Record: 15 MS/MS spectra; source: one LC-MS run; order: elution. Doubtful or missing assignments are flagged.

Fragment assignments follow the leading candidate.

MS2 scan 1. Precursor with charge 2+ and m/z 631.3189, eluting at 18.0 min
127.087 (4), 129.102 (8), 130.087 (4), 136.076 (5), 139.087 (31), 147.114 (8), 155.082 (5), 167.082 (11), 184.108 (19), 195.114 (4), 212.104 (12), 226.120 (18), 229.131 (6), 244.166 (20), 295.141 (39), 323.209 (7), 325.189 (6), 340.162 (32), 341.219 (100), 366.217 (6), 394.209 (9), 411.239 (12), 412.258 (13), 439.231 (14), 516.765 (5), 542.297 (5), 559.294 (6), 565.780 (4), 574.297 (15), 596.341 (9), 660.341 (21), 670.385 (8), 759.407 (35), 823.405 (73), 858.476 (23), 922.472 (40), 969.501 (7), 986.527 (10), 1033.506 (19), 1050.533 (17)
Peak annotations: {"y1 +K": 147.114, "y2 +P": 244.166, "y3 +P": 341.219, "y4 +A": 412.258, "y5 +M[Oxidation]": 559.294, "y6 +T": 660.341, "y7 +Y": 823.405, "y8 +V": 922.472, "y9 +Q": 1050.533, "y10^2 +P": 574.297, "b2 +[Carbamidomethyl]-GP": 212.104, "b3 +Q": 340.162, "b4 +V": 439.231, "y1-H2O": 129.102, "y1-NH3": 130.087, "y3-H2O": 323.209, "y6-CH4SO": 596.341, "y7-CH4SO": 759.407, "y8-CH4SO": 858.476, "y9-NH3": 1033.506, "y9-H2O^2": 516.765, "y10-CH4SO^2": 542.297, "y10-NH3^2": 565.780, "a2": 184.108, "a4": 411.239, "internal PP": 195.114, "internal PQ": 226.120, "internal PQV": 325.189, "Y immonium": 136.076}
Candidate: [Carbamidomethyl]-GPQVYTM[Oxidation]APPK
Chance of being right: 0.85
Close rivals: other (0.15)
Precursor error: +4.7 ppm
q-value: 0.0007

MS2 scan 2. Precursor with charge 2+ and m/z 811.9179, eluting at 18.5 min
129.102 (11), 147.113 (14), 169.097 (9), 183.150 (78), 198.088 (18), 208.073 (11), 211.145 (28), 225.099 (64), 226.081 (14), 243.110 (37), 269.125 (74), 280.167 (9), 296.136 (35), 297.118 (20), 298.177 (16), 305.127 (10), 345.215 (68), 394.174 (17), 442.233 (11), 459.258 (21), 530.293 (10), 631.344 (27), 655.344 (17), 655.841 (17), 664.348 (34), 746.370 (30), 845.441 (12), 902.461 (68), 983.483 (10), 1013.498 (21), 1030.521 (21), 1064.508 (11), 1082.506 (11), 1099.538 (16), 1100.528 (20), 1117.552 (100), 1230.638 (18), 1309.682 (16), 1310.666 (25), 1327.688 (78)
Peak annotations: -
Candidate: no reliable match

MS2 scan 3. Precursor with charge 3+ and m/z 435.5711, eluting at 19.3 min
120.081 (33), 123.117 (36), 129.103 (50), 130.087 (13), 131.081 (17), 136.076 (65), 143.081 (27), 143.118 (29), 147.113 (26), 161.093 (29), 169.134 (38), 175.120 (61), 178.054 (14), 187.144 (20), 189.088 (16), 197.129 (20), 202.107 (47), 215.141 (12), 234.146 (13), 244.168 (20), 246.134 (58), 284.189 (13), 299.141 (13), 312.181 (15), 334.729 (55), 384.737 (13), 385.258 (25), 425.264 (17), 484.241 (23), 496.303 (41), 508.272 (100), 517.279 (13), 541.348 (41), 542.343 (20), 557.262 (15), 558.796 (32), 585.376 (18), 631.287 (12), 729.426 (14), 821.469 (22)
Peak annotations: {"y1 +R": 175.120, "y2 +H": 312.181, "y3 +I": 425.264, "y4 +A": 496.303, "y7 +PEV": 821.469, "b4": 484.241, "a1": 131.081}
Candidate: [Carbamidomethyl]-TPVEPEVAIHR
Chance of being right: 0.70
Close rivals: other (0.30)

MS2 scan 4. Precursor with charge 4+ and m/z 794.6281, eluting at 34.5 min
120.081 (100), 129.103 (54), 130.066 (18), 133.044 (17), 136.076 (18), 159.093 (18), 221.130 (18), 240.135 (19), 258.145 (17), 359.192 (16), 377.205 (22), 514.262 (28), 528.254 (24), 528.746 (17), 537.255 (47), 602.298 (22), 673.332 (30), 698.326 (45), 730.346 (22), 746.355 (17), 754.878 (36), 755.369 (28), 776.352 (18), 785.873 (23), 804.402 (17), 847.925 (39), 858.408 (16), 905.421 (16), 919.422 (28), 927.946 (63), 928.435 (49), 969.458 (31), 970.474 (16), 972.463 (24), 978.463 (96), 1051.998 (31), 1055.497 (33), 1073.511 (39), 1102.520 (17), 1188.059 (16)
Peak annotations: {"y3 +TEK": 377.205, "y4 +H": 514.262, "y11^2": 698.326, "y12^2 +L": 754.878, "y13^2 +V": 804.402, "y14^2 +S": 847.925, "y15^2 +C[Carbamidomethyl]": 927.946, "y16^2 +T": 978.463, "y17^2 +F": 1051.998, "y18^2 +T": 1102.520, "y20^2 +GN": 1188.059, "y24^4": 730.346, "b2 +KE": 258.145, "b3 +T": 359.192, "b5 +WQ": 673.332, "b7 +QG": 858.408, "b8 +N": 972.463, "b9 +T": 1073.511, "b9^2": 537.255, "y1-H2O": 129.103, "y2-NH3^2": 130.066, "y12-NH3^2": 746.355, "y15-NH3^2": 919.422, "y16-H2O^2": 969.458, "b2-H2O": 240.135, "b4-NH3": 528.254, "b9-H2O": 1055.497, "b9-NH3^2": 528.746, "F immonium": 120.081, "C(cam) immonium": 133.044, "W immonium": 159.093}
Candidate: KETWQQGNTFTC[Carbamidomethyl]SVLHEGLHNH[Carbamidomethyl]HTEK
Chance of being right: 0.25
Close rivals: KETWQQGNTFTC[Carbamidomethyl]SVLHEGLH[Carbamidomethyl]NHHTEK (0.20); KETWQQGNTFTC[Carbamidomethyl]SVLH[Carbamidomethyl]EGLHNHHTEK (0.20); KETWQQGNTFTC[Carbamidomethyl]SVLHE[Carbamidomethyl]GLHNHHTEK (0.05); other (0.30)

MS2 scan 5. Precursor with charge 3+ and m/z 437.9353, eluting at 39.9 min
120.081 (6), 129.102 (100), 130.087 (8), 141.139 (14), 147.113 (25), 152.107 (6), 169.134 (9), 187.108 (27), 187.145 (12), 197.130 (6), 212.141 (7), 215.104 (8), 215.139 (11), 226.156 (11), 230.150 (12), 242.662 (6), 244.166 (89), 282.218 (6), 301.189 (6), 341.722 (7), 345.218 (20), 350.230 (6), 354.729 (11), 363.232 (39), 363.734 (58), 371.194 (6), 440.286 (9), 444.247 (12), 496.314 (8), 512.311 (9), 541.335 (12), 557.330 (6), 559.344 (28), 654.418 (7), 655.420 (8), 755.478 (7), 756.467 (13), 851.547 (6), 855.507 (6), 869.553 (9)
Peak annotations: {"y1 +K": 147.113, "y2 +P": 244.166, "y3 +T": 345.218, "y5 +TL": 559.344, "b2 +TK": 230.150, "b4 +DV": 444.247, "b5 +L": 557.330, "y1-H2O": 129.102, "y1-NH3": 130.087, "y2-H2O": 226.156, "y4-H2O": 440.286, "y5-H2O": 541.335, "y6-H2O": 654.418, "b2-H2O": 212.141}
Candidate: TKDVLT[Dehydrated]ITLTPK
Chance of being right: 0.70
Close rivals: TKDVLTIT[Dehydrated]LTPK (0.10); other (0.20)

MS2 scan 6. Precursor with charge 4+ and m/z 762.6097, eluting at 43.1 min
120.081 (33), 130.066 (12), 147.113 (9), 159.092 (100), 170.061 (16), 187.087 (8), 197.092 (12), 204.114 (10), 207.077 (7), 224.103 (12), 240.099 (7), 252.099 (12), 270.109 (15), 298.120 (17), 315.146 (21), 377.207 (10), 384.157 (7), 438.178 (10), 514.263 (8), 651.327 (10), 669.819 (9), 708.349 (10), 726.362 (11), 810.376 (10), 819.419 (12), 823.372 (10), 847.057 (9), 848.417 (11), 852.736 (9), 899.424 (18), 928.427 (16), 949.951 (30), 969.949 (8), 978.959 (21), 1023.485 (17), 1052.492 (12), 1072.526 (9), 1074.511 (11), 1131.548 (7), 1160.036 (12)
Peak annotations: {"y1 +K": 147.113, "y3 +T[Formyl]T": 377.207, "y4 +H": 514.263, "y5 +H": 651.327, "y9": 1072.526, "y11^2 +HE": 669.819, "W immonium": 159.092}
Candidate: KNWVERNSYSC[Carbamidomethyl]SVVHEGLHNHHT[Formyl]TK
Chance of being right: 0.20
Close rivals: KNWVERNSYSC[Carbamidomethyl]SVVHEGLHNHHTT[Formyl]K (0.20); other (0.60)

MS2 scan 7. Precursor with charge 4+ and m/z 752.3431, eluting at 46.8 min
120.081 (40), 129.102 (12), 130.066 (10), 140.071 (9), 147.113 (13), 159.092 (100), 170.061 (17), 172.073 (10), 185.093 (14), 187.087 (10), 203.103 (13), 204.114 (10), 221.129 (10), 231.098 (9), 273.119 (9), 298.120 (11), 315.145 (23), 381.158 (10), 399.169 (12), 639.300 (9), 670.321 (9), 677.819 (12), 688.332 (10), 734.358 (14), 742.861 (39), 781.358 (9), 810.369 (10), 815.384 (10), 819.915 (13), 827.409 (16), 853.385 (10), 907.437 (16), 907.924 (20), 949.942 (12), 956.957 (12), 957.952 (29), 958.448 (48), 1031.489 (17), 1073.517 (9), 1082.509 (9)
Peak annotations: {"y1 +K": 147.113, "y6": 781.358, "y8 +LH": 1031.489, "y11^2 +HEG": 677.819, "y12^2 +L": 734.358, "y14^2 +SV": 827.409, "y15^2 +C[Carbamidomethyl]": 907.437, "y16^2 +T": 957.952, "b2 +ET": 231.098, "y1-H2O": 129.102, "y2-NH3^2": 130.066, "b3-H2O": 399.169, "a2": 203.103, "internal GN": 172.073, "internal GNT": 273.119, "internal WQ": 315.145, "F immonium": 120.081, "W immonium": 159.092, "y16^2 13C": 958.448}
Candidate: ETWQQGNTFTC[Carbamidomethyl]SVLHEGLHNH[Oxidation]HTEK
Chance of being right: 0.15
Close rivals: ETWQQGNTFTC[Carbamidomethyl]SVLHEGLHNHH[Oxidation]TEK (0.15); ETWQQGNTFTC[Carbamidomethyl]SVLH[Oxidation]EGLHNHHTEK (0.10); other (0.60)

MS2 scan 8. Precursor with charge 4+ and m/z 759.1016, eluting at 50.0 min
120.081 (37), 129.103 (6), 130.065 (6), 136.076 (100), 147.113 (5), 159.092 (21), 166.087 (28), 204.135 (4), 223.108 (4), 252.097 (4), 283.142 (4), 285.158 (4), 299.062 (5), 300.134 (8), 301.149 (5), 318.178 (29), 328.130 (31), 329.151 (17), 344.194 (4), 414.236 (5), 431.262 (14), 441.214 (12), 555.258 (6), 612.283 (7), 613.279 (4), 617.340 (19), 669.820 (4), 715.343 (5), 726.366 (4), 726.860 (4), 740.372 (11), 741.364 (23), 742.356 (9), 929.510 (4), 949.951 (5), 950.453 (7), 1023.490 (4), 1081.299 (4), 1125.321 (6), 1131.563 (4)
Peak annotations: {"y1 +K": 147.113, "y11^2": 669.820, "y12^2 +L": 726.366, "y16^2": 949.951, "y17^2 +F": 1023.490, "y1-H2O": 129.103, "F immonium": 120.081, "W immonium": 159.092, "y16^2 13C": 950.453}
Candidate: KSNWEAGNTFTC[Carbamidomethyl]SVLHEGLHNHHTEK
Chance of being right: 0.60
Close rivals: other (0.40)

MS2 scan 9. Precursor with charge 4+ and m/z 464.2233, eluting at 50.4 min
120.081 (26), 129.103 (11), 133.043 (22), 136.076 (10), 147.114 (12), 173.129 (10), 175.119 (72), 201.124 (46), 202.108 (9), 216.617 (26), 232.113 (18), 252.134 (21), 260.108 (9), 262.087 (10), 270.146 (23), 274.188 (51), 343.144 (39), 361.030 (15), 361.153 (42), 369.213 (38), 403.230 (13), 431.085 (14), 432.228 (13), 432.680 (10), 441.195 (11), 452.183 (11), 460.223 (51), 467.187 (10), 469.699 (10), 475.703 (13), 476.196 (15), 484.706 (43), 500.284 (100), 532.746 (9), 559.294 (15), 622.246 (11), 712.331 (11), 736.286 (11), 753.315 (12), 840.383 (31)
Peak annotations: {"y1 +R": 175.119, "y2 +V": 274.188, "y3 +E": 403.230, "y4 +P": 500.284, "y6 +ND[Cation:Al]": 753.315, "y8^2 +SQ": 484.706, "b2 +VT": 201.124, "b3 +C[Carbamidomethyl]": 361.153, "b4 +V": 460.223, "b5 +V": 559.294, "y5-NH3": 622.246, "y6-NH3": 736.286, "y7-NH3^2": 432.680, "y8-H2O^2": 475.703, "y8-NH3^2": 476.196, "b3-H2O": 343.144, "a2": 173.129, "a4": 432.228, "internal C[Carbamidomethyl]V-CO": 232.113, "internal C[Carbamidomethyl]V": 260.108, "internal TC[Carbamidomethyl]": 262.087, "C(cam) immonium": 133.043}
Candidate: VTC[Carbamidomethyl]VVVDISQNDPEVR and an aluminium ion in place of three protons (+23.958 Da), position not fixed by the fragments
Chance of being right: 0.90
Close rivals: none

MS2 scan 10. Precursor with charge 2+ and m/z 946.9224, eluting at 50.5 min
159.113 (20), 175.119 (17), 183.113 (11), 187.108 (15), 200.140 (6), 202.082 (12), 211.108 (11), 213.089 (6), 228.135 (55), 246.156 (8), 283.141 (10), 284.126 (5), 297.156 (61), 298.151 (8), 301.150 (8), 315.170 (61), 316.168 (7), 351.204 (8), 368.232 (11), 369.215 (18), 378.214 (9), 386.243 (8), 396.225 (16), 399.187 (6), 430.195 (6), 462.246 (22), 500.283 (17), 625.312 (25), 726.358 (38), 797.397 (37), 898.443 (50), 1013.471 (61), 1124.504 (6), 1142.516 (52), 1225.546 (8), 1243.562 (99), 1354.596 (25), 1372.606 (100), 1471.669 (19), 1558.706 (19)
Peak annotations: {"y1 +R": 175.119, "y2 +A": 246.156, "b2 +LN": 228.135, "b3 +S": 315.170, "b2-NH3": 211.108, "b3-H2O": 297.156, "b4-H2O": 396.225, "a2": 200.140, "internal NSV-H2O": 283.141, "internal NSV": 301.150}
Candidate: LNSVTT[Formyl]EDTATYYC[Carbamidomethyl]AR
Chance of being right: 0.10
Close rivals: LNSVTTEDTAT[Formyl]YYC[Carbamidomethyl]AR (0.10); LNSVTTEDT[Formyl]ATYYC[Carbamidomethyl]AR (0.10); LNSVT[Formyl]TEDTATYYC[Carbamidomethyl]AR (0.10); other (0.60)

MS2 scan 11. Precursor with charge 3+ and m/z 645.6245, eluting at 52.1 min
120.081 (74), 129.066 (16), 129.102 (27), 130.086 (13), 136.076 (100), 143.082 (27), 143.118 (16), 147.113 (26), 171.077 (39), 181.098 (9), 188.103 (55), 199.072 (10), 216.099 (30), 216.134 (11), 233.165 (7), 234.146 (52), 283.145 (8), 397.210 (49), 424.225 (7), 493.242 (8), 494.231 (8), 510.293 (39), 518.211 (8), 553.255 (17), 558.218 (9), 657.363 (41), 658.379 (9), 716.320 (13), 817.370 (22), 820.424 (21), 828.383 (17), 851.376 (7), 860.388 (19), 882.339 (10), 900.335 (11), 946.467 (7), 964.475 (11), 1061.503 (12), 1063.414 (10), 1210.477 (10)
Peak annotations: {"y1 +K": 147.113, "y2 +S": 234.146, "y3 +Y": 397.210, "y4 +L": 510.293, "y5 +F": 657.363, "y6 +Y": 820.424, "y8 +GS[Dehydrated]": 946.467, "y9 +D": 1061.503, "y15^2": 860.388, "b2 +NT": 216.099, "y1-H2O": 129.102, "y1-NH3": 130.086, "y2-H2O": 216.134, "y15-CH4SO^2": 828.383, "y15-H2O^2": 851.376, "b2-NH3": 199.072, "b5-H2O": 493.242, "b5-NH3": 494.231, "a2": 188.103, "internal YFL": 424.225, "F immonium": 120.081, "Y immonium": 136.076}
Candidate: NTPPTM[Oxidation]DTDGS[Dehydrated]YFLYSK
Chance of being right: 0.30
Close rivals: NTPPTM[Oxidation]DTD[Dehydrated]GSYFLYSK (0.30); NTPPTM[Oxidation]DT[Dehydrated]DGSYFLYSK (0.10); NTPPT[Dehydrated]M[Oxidation]DTDGSYFLYSK (0.10); other (0.20)

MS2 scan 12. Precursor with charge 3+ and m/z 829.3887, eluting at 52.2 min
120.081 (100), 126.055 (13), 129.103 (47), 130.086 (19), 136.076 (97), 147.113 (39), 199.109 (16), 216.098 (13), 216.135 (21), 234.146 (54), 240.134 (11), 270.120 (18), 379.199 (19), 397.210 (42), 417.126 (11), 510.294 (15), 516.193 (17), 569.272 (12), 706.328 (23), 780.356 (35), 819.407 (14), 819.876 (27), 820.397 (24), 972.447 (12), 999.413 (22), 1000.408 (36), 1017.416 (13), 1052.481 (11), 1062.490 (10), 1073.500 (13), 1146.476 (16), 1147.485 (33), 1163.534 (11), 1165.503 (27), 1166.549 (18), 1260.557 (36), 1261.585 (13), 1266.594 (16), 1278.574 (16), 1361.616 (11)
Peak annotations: {"y2 +HN": 270.120, "y5 +EGL": 569.272, "y6 +H": 706.328, "y7 +L": 819.407, "y11": 1266.594, "b8": 972.447, "b9 +T": 1073.500, "b18^2": 1052.481, "b2-H2O": 240.134, "F immonium": 120.081}
Candidate: KETWQQGNTFTC[Carbamidomethyl]SVLHEGLHN
Chance of being right: 0.90
Close rivals: none
Precursor error: -0.1 ppm
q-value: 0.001

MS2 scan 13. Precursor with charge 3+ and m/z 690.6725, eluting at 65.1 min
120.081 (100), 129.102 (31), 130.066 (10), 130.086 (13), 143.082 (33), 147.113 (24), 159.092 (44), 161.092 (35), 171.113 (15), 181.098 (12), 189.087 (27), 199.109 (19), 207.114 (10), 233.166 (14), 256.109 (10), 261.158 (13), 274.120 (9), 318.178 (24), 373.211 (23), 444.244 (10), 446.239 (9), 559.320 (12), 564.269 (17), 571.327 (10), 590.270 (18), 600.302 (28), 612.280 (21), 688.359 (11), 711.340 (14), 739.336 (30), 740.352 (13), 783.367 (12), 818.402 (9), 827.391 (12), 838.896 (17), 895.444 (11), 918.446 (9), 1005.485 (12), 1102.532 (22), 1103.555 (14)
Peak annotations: -
Candidate: unassigned

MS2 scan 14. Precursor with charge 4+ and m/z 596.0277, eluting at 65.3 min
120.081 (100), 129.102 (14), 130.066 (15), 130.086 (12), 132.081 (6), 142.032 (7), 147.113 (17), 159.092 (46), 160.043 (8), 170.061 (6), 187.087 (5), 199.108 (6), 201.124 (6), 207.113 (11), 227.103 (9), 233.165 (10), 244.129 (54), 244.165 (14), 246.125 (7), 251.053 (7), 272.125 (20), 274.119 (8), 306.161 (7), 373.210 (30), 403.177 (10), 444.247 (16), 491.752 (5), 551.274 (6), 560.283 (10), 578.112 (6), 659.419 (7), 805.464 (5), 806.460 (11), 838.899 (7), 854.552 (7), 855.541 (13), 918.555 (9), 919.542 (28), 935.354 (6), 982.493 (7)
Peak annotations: {"y1 +K": 147.113, "y3 +PE": 373.210, "y4 +A": 444.247, "y9": 982.493, "y9^2": 491.752, "y10^2 +H": 560.283, "b7": 935.354, "y1-H2O": 129.102, "y1-NH3": 130.086, "y10-H2O^2": 551.274, "b3-H2O": 403.177, "a2": 207.113, "internal PE-CO": 199.108, "internal PE": 227.103, "internal SW-CO": 246.125, "internal SW": 274.119, "F immonium": 120.081, "W immonium": 159.092}
Candidate: FSWFIDDVEVHTAQTHAPEK with an aluminium ion in place of three protons (+23.958 Da) (unlocalised)
Chance of being right: 0.40
Close rivals: other (0.60)

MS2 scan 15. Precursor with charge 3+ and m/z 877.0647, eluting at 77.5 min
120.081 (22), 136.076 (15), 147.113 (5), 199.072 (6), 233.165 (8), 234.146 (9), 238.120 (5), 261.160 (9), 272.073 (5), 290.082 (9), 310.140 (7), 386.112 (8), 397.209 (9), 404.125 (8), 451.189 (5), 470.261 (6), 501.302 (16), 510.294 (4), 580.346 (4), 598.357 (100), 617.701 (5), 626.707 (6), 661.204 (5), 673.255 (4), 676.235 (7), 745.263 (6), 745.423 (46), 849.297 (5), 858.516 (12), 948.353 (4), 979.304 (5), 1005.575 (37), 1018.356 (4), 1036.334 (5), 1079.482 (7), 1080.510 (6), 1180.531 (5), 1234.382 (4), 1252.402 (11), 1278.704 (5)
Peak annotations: {"y1 +K": 147.113, "y4 +PK[Formyl]T": 501.302, "y5 +P": 598.357, "y6 +F": 745.423, "y7 +I": 858.516, "y8 +F": 1005.575, "y11 +SSV": 1278.704, "b2 +EC[Carbamidomethyl]": 290.082, "b3 +N": 404.125, "b5 +PC[Carbamidomethyl]": 661.204, "b8 +GC[Carbamidomethyl]T": 979.304, "b9 +G": 1036.334, "b11 +SE": 1252.402, "y5-H2O": 580.346, "b2-H2O": 272.073, "b3-H2O": 386.112, "b11-H2O": 1234.382, "internal FI-CO": 233.165, "internal FI": 261.160, "F immonium": 120.081}
Candidate: EC[Carbamidomethyl]NPC[Carbamidomethyl]GC[Carbamidomethyl]TGSEVSSVFIFPPK[Formyl]TK
Chance of being right: 0.90
Close rivals: none
Precursor error: +2.4 ppm
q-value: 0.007

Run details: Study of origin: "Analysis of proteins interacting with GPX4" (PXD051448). Sample origin: Homo sapiens. Cells lysed in NP40 buffer with protease/phosphatase inhibitors; 250 µg lysate incubated with anti-Flag magnetic beads, washed, bound proteins resolved by SDS-PAGE; LC-MS/MS on LTQ Orbitrap. Conditions of this sample: strain: HEK293T; material: cell lysate; genotype: empty vector; extract: anti-Flag immunoprecipitation. The digestion used trypsin. Instrument: LTQ Orbitrap; fragmentation: HCD.